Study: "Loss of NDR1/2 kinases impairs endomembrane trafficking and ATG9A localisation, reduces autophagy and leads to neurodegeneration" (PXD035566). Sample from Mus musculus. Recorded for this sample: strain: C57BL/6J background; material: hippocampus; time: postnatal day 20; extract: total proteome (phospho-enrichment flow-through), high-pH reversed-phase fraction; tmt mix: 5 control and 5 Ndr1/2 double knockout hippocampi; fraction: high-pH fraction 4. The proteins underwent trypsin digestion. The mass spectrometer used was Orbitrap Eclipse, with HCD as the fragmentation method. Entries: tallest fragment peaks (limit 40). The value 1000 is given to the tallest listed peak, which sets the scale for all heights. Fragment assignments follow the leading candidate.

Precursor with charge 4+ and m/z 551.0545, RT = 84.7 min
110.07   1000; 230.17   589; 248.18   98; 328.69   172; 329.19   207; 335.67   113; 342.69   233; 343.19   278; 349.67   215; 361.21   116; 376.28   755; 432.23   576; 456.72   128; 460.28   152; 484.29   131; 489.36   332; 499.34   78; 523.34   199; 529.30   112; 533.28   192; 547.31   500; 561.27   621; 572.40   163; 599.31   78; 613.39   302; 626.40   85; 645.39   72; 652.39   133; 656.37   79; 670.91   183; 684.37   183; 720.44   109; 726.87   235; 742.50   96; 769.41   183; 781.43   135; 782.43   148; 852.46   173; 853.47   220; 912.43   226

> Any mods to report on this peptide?
Yes, it is modified: a TMT 6/10/11-plex tag on the N-terminus, oxidation on M13 and a TMT 6/10/11-plex tag on K15.

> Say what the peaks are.
376.28 y1 +K[TMT6plex]
489.36 y2 +L
645.39 y9^2+
432.23 b2 +[TMT6plex]-SD
561.27 b3 +E
349.67 b4^2+ +H
912.43 b6 +VD
456.72 b6^2+
726.87 b11^2+
572.40 y3-64
742.50 y5-64
613.39 y9-64^2+
533.28 a3
484.29 internal-VDIR
110.07 Imm-H
230.17 tag ion

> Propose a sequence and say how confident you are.
[TMT6plex]-SDEHVDIRVDGLM[Oxidation]LK[TMT6plex] (99%)
Probably co-isolated: [TMT6plex]-MVSHLAEEFK[TMT6plex] (3+, m/z 550.31): b2 460.28, y2 523.34, b3 547.31, y3 652.39, b4 684.37, y4 781.43, y5 852.46